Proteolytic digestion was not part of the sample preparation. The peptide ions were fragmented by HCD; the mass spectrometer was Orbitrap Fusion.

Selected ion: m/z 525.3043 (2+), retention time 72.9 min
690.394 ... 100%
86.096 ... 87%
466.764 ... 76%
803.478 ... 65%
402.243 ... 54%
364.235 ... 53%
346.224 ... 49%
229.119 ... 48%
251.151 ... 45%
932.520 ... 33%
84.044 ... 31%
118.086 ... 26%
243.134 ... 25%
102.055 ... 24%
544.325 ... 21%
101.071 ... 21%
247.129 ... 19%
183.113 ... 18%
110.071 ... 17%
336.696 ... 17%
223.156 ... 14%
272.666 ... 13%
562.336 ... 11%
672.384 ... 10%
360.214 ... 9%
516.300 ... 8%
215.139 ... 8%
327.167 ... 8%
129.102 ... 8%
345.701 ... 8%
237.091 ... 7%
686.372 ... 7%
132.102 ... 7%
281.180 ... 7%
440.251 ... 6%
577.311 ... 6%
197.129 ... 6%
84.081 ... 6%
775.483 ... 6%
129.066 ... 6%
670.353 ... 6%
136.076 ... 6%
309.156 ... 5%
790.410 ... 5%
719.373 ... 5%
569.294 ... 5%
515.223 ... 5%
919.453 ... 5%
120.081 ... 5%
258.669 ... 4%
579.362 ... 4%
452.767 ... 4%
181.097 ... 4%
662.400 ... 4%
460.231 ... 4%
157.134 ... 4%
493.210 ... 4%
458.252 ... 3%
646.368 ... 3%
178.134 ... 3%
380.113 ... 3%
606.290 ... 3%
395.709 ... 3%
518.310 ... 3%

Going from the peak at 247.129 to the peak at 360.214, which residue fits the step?
Gap: 113.085 | Match: leucine or isoleucine (L/I) | Residue mass: 113.084

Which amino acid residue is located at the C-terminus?
Valine (V).

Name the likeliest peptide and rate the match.
1. HLLPTQLEV 0.99

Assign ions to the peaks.
84.044 imm. E-H2O, 86.096 imm. L/I, 101.071 imm. Q, 102.055 imm. E, 110.071 imm. H, 118.086 y1+, 215.139 internal LE-CO, 223.156 a2+, 229.119 y2-H2O+, 243.134 internal LE, 247.129 y2+, 251.151 b2+, 272.666 b5-H2O++, 309.156 internal PTQ-H2O, 327.167 internal PTQ, 336.696 b6-H2O++, 345.701 b6++, 346.224 b3-H2O+, 360.214 y3+, 364.235 b3+, 402.243 b7++, 440.251 internal LPTQ, 458.252 b8-NH3++, 466.764 b8++, 516.300 parent-H2O++, 544.325 b5-H2O+, 562.336 b5+, 569.294 internal PTQLE, 662.400 a6+, 672.384 b6-H2O+, 686.372 y6+, 690.394 b6+, 775.483 a7+, 803.478 b7+, 932.520 b8+